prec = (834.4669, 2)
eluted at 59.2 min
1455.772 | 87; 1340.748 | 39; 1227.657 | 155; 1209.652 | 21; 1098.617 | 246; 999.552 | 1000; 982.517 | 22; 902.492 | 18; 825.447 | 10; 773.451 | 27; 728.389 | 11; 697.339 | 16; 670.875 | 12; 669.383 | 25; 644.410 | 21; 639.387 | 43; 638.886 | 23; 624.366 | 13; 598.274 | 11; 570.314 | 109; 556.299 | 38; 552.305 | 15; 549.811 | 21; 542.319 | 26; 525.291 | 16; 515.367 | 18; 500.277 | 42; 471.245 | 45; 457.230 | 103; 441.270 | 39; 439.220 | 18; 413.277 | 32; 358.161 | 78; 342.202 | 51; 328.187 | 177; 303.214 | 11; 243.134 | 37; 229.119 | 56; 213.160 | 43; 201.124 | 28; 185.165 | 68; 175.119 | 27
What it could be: {"VLDLEVPEEELVKR": "99%"}
Calculated monoisotopic mass: 1666.9142 Da | Precursor mass error: +3.1 ppm | Cleavages seen: 11 of 13 | From protein: dihydroxy-acid dehydratase (SMACR_02748, A0A8S9A2C2) | Taxon: Sordaria macrospora | Measured neutral mass: 1666.919 Da | Residues whose order the peaks leave open: V1-L2, L11-V12
Marked peaks:
175.119	y1
303.214	y2
515.367	y4
644.410	y5
773.451	y6
902.492	y7
999.552	y8
500.277	y8++
1098.617	y9
549.811	y9++
1227.657	y10
1340.748	y11
670.875	y11++
1455.772	y12
728.389	y12++
213.160	b2
328.187	b3
441.270	b4
570.314	b5
669.383	b6
982.517	y8-NH3
1209.652	y10-H2O
552.305	b5-H2O
185.165	a2
413.277	a4
542.319	a5
201.124	int. LD-CO
229.119	int. LD
243.134	int. LE
342.202	int. LDL
358.161	int. DLE
457.230	int. DLEV
471.245	int. LDLE
598.274	int. PEEEL
697.339	int. PEEELV

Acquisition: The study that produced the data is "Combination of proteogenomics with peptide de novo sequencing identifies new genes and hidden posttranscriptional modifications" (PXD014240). The sample under study is from Sordaria macrospora. Sample details: strain: R19027 (wild type); genotype: wild type; genome: PRJNA391581; material: mycelium; time: 7 days; medium: BMM liquid medium; method: trypsin digestion, pH 8. Proteolysis: trypsin.